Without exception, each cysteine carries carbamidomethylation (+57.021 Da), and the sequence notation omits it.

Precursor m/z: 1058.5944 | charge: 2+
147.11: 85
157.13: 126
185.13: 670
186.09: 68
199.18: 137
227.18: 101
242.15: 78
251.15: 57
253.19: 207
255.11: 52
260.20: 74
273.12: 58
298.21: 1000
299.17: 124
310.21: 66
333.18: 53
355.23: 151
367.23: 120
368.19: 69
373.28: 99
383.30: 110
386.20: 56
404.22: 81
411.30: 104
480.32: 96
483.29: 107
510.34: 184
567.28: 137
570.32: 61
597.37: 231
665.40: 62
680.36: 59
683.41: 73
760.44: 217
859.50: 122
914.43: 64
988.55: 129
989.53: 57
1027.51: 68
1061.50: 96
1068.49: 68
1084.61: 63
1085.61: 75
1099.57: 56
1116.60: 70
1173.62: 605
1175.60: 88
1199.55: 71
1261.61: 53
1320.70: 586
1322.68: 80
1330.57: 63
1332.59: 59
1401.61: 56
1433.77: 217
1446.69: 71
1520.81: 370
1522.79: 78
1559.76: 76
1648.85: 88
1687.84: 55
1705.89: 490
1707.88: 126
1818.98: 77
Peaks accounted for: 147.11 [y1 +K], 260.20 [y2 +L], 373.28 [y3 +L], 510.34 [y4 +H], 597.37 [y5 +S], 760.44 [y6 +Y], 859.50 [y7 +V], 988.55 [y8 +E], 1116.60 [y9 +Q], 1173.62 [y10 +G], 1320.70 [y11 +F], 1433.77 [y12 +L], 1520.81 [y13 +S], 1705.89 [y15 +GQ], 1818.98 [y16 +I], 185.13 [b2 +LA], 298.21 [b3 +L], 411.30 [b4 +I], 683.41 [b7 +GQS], 1099.57 [y9-NH3], 665.40 [b7-H2O], 157.13 [a2], 383.30 [a4], 186.09 [int. GQ], 199.18 [int. LI-CO], 227.18 [int. LI], 251.15 [int. HL], 255.11 [int. GQS-H2O], 273.12 [int. GQS], 299.17 [int. IGQ], 355.23 [int. ALIG], 386.20 [int. IGQS]
Putative peptide: LALIGQSLFGQEVYSHLLK
P(correct): 0.99
Next best: none in contention
Mods: none
Mass error: +0.7 ppm
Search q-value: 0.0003
Observed mass: 2115.174 Da
Stretches of unproven order: L1-A2, G5-Q6
Probably co-isolated: KPVIAAVNGYALGGGCELAMMCDIIYAGEK, 3+, precursor 1057.85. Ions: 333.18 [y3], 404.22 [y4], 567.28 [y5], 680.36 [y6], 1199.55 [y10]

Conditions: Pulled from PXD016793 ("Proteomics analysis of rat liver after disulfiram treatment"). The sample analysed here came from Rattus norvegicus. Enzyme: trypsin. The spectra come from Q Exactive, and fragmentation was by HCD.